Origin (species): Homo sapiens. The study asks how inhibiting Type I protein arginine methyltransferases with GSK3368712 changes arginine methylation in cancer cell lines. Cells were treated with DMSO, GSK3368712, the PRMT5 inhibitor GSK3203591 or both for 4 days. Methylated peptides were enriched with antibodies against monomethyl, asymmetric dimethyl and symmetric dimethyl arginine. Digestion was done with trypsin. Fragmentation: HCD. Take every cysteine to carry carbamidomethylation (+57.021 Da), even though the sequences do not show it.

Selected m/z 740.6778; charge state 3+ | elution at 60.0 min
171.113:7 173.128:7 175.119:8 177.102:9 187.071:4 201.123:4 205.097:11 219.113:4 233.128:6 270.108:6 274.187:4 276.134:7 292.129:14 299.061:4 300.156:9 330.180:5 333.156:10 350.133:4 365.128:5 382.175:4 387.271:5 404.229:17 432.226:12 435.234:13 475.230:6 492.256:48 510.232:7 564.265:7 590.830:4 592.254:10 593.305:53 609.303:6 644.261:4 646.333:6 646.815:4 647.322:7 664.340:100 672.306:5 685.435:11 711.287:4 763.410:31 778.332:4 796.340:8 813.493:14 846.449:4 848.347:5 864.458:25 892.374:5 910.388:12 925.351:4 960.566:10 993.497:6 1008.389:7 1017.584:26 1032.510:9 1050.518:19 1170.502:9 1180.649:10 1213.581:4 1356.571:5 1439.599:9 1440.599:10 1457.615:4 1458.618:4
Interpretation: GFAGVCGFGGPYGETVATGPYR [secure, 99%]
Mass error: +0.4 ppm | Share of listed intensity explained: 72% | Backbone bonds with an ion: 17 of 21 | Protein match: Constitutive coactivator of PPAR-gamma-like protein 1 (FAM120A, Q9NZB2) | Neutral mass: 2219.012 Da
Peaks accounted for:
  173.128 int TV-CO
  175.119 y1
  177.102 a2
  187.071 int GE
  201.123 int TV
  205.097 b2
  219.113 int FA
  276.134 b3
  333.156 b4
  350.133 int YGE
  365.128 int CGF
  404.229 a5
  432.226 b5
  435.234 y3
  475.230 y4-NH3
  492.256 y4
  592.254 b6
  593.305 y5
  646.333 y6-H2O
  646.815 y12-H2O²⁺
  664.340 y6
  763.410 y7
  778.332 b8-H2O
  796.340 b8
  846.449 y8-H2O
  864.458 y8
  892.374 b10-H2O
  910.388 b10
  993.497 y9
  1032.510 y10-H2O
  1050.518 y10
  1170.502 b12
  1213.581 y11
  1356.571 b14
  1439.599 b15-H2O
  1440.599 b15-H2O 13C
  1457.615 b15
  1458.618 b15 13C
Likely also present: LGEYGFQNALIVR [z=2] - b2 171.113, y2 274.187, b3 300.156, y3 387.271, y6 685.435, y7 813.493, y8 960.566, y9 1017.584, y10 1180.649